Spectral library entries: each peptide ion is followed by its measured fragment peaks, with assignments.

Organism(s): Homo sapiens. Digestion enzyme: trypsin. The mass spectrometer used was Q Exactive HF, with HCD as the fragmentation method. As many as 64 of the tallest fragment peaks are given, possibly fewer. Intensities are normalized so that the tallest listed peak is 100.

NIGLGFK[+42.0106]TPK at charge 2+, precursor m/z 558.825
200.14 100 a2
211.11 8 b2-NH3
213.56 6
226.12 3
226.15 6 y2-H2O
228.13 40 b2
244.17 23 y2
254.15 4 internal-K[+42.0106]T-H2O
268.13 3 b3-NH3
272.16 7 internal-K[+42.0106]T
285.16 18 b3
301.19 5
311.17 3
318.18 2 internal-FK[+42.0106]
345.21 15 y3
347.20 3
375.20 13 internal-GFK[+42.0106]
384.59 2
392.23 2
401.21 2
443.26 2
458.24 7
476.25 9 internal-GFK[+42.0106]T
497.31 3 y4-H2O
506.79 2
515.32 10 y4
517.31 2
545.30 2
584.33 3
618.36 3
628.35 9
646.35 5
662.38 6 y5
675.38 2
701.39 3 y6-H2O
719.41 31 y6
832.48 7
845.48 3
871.49 6
872.51 3
889.32 3
889.51 68 y8
899.50 3
936.90 2
1012.58 6
Chance of being right: 99%

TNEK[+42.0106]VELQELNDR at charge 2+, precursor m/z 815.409
213.58 100
216.10 43 b2
285.01 33
417.19 32
515.24 45 b4
517.27 39 y4
584.43 33
774.37 43 y6
887.44 52 y7
1016.49 92 y8
1115.55 70 y9
Chance of being right: 99%

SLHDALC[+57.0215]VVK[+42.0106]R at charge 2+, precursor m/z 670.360
253.09 43
255.25 31
272.16 33
325.19 39
338.18 44 b3
343.21 27
524.25 28 b5
570.30 98 y9²⁺
584.40 33
703.39 75 y5
717.33 44
816.47 36 y6
887.50 59 y7
984.52 30 y8-H2O
1002.54 100 y8
Chance of being right: 99%

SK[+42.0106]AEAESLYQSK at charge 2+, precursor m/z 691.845
213.54 47
223.11 19
234.15 20 y2
244.04 14
258.14 100 b2
270.75 13
329.18 55 b3
330.18 13
344.19 22 y3-H2O
345.17 30 y3-NH3
368.82 15
421.16 14
525.27 26 y4
584.42 19
725.38 24 y6
854.42 39 y7
925.45 36 y8
942.24 18
1054.50 21 y9
1125.54 95 y10
1247.72 15
Chance of being right: 98%